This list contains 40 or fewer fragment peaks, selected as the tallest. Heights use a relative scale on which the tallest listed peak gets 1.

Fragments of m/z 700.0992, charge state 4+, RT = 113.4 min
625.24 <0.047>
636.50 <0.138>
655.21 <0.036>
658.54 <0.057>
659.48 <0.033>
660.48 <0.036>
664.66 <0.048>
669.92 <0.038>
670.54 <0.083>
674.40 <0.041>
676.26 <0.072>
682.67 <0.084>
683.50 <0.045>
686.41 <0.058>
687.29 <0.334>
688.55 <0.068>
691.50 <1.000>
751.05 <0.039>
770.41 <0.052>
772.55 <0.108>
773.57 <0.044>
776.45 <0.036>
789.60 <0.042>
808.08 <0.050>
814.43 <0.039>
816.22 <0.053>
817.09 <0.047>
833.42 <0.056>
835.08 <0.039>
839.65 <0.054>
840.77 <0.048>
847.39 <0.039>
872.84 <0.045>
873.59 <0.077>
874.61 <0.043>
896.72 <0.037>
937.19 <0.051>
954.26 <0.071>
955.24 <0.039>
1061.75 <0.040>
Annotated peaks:
658.54 y(5)
772.55 y(6) +N
873.59 y(7) +T
636.50 b(16)-H2O 3+
773.57 y(6) isotope
874.61 y(7) isotope
Candidates, best first:
1. EVIHPVYEEVRDDNNDTNWLVLK - strong
Intensity explained: 14% | Bond coverage: 3 of 22 | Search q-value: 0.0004 | Protein: Coactosin-like protein (CGI_10019790, K1R8Q5) | Location: 7-29 | Precursor neutral mass: 2796.368 Da | Order not fixed by the main ion series: E1-D16, W19-K23

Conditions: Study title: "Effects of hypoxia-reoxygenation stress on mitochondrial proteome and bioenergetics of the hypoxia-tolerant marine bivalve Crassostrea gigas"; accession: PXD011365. Material from Magallana gigas was analysed. The sample was digested using trypsin. The peptide ions were fragmented by CID. Fragment tolerance: 0.5 m/z.